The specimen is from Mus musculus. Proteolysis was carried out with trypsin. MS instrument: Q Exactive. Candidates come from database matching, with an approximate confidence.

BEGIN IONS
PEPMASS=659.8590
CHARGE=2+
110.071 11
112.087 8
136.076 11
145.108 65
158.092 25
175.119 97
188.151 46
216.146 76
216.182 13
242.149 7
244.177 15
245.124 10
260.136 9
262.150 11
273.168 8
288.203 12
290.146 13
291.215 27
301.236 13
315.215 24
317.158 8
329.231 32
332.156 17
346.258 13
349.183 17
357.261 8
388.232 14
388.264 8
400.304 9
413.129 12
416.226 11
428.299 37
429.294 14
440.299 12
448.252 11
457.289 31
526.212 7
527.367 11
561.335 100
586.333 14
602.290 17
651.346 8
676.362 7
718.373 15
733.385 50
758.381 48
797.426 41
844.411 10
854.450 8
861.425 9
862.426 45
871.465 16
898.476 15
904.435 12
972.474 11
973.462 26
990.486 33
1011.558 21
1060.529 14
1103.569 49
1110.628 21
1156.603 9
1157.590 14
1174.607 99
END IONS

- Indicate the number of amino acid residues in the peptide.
  It contains 11 residues.

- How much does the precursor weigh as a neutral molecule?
  It is 1317.703 Da, since (m/z − 1.00728) × 2 gives that value.

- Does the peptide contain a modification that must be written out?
  Yes, record an iTRAQ 4-plex tag on the N-terminus.

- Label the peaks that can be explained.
  175.119 (y1 +R) | 262.150 (y2 +S) | 349.183 (y3 +S) | 448.252 (y4 +V) | 561.335 (y5 +L) | 676.362 (y6 +D) | 733.385 (y7 +G) | 862.426 (y8 +E) | 990.486 (y9 +Q) | 1103.569 (y10 +L) | 216.146 (b1 +[+144.1021]-A) | 329.231 (b2 +L) | 457.289 (b3 +Q) | 586.333 (b4 +E) | 758.381 (b6 +GD) | 871.465 (b7 +L) | 158.092 (y1-NH3) | 245.124 (y2-NH3) | 332.156 (y3-NH3) | 844.411 (y8-H2O) | 972.474 (y9-H2O) | 973.462 (y9-NH3) | 188.151 (a1) | 301.236 (a2) | 429.294 (a3) | 651.346 (parent-NH3++) | 242.149 (int(LQ)) | 112.087 (immonium R-NH3) | 145.108 (tag ion)

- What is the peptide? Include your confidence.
  [+144.1021]-ALQEGDLVSSR
Confidence: very strong, 99%

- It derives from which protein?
  Exocyst complex component 1 (Exoc1, Q8R3S6), residues 289 to 299.

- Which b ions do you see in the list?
  b1, b2, b3, b4, b6 and b7.

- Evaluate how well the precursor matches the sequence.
  The calculated value is m/z 659.8578, and the resulting error is +1.8 ppm.

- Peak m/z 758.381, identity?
  The ion b6 accounts for m/z 758.381: the first 6 residues (ALQEGD), charge 1+.